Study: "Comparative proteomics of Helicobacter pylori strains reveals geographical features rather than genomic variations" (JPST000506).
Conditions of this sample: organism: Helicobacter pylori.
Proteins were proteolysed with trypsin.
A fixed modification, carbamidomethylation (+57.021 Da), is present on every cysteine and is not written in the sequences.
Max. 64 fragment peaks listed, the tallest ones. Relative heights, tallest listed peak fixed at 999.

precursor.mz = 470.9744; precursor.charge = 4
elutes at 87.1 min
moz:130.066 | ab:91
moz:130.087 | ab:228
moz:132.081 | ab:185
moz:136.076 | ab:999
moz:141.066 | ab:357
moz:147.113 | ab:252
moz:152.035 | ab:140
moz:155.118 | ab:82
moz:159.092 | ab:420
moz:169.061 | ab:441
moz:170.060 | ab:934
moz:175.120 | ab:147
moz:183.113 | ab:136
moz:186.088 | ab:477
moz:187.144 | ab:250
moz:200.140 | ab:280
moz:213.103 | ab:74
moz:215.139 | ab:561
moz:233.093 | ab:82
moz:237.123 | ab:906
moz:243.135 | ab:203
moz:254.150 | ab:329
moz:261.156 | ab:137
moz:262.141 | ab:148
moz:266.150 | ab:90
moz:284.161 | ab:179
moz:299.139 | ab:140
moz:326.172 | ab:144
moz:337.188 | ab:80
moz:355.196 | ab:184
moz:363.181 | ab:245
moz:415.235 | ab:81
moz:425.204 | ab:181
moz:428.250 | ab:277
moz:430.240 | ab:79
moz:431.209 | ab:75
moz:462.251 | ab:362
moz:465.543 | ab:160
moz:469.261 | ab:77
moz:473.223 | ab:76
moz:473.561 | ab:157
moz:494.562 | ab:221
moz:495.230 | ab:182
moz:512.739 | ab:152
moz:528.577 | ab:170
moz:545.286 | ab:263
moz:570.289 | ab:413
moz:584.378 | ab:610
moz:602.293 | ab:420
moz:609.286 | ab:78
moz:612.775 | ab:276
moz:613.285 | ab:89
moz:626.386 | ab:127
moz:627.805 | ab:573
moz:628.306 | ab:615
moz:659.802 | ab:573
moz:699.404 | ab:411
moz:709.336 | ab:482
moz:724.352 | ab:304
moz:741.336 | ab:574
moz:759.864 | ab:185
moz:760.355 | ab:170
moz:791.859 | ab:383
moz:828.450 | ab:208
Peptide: ANLTYDSDRVHM[Oxidation]VMGR
Probability correct: 0.99
Monoisotopic mass: 1879.8669 Da
Share of listed intensity explained: 42%
Bond coverage: 9 of 15
Neutral mass: 1879.868 Da
Order taken from the database: A1-N2, S7-H11, M14-G15
Assignments:
mz,ion
175.120,y(1)
363.181,y(3)
462.251,y(4)
609.286,y(5)
602.293,y(10)^2
659.802,y(11)^2
741.336,y(12)^2
494.562,y(12)^3
791.859,y(13)^2
186.088,b(2)
759.864,b(13)^2
545.286,y(5)-CH4SO
570.289,y(10)-CH4SO^2
709.336,y(12)-CH4SO^2
169.061,b(2)-NH3
627.805,b(11)-H2O^2
136.076,imm(Y)
628.306,b(11)-H2O^2 iso1